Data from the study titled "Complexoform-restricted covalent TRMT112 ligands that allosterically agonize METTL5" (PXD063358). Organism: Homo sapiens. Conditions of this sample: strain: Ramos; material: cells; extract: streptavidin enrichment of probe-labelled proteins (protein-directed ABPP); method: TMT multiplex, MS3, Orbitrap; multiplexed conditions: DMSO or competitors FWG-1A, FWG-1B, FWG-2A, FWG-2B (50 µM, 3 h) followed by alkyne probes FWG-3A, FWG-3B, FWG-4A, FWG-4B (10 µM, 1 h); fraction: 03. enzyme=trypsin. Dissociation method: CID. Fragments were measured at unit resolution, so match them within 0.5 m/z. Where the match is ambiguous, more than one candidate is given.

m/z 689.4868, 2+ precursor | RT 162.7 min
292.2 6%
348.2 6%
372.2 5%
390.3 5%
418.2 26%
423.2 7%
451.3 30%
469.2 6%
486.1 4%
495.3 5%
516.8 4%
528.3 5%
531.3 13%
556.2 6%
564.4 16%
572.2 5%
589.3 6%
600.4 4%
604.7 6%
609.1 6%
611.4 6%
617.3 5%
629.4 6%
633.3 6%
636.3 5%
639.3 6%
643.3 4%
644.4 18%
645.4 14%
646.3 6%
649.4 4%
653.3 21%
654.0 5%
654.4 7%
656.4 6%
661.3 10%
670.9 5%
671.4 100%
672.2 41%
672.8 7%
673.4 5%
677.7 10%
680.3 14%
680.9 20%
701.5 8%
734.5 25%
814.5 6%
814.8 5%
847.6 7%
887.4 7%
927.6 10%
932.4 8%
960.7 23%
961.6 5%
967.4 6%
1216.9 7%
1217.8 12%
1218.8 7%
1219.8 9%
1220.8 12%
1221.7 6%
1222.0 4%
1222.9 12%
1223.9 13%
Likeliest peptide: (tmtpro)-ILIAVLK(tmtpro)
Probability correct: 45%
Other candidates: (tmtpro)-LLLAVLK(tmtpro) 45%
Mass alone cannot separate the I and L versions.
Labelled peaks, assuming the first:
a1 390.3
b1 418.2
y1 451.3
b2 531.3
y2 564.4
b3 644.4
precursor-H2O 2+ 680.3
y4 734.5
b5 814.5
y5 847.6
b6 927.6
y6 960.7
y6 isotope 961.6